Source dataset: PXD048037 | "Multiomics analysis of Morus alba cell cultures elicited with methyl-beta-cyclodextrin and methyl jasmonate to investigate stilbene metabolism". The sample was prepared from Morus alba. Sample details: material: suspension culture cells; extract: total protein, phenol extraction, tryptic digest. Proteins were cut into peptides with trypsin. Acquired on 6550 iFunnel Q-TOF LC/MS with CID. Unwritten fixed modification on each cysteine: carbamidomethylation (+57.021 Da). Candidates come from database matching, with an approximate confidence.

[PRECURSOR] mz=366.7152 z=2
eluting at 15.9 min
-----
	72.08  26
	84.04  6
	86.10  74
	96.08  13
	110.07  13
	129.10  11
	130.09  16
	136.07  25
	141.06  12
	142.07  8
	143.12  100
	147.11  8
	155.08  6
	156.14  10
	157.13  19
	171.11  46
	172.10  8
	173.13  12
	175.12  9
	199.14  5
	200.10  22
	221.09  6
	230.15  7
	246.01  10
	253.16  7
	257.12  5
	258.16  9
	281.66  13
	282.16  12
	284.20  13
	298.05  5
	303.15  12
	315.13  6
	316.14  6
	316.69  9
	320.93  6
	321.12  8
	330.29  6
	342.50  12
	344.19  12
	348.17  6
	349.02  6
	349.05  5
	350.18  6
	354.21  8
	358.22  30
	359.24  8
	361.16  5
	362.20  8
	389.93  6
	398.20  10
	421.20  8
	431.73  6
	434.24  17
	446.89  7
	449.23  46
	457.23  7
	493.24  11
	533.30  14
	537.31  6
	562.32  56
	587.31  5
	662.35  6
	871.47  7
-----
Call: GLISNTK
ID confidence: 0.80
Fragment assignments: {"86.10": "immonium L/I", "129.10": "y1-H2O", "130.09": "y1-NH3", "143.12": "a2", "147.11": "y1", "171.11": "b2", "230.15": "y2-H2O", "281.66": "y5²⁺", "284.20": "b3", "344.19": "y3-H2O", "362.20": "y3", "449.23": "y4", "562.32": "y5"}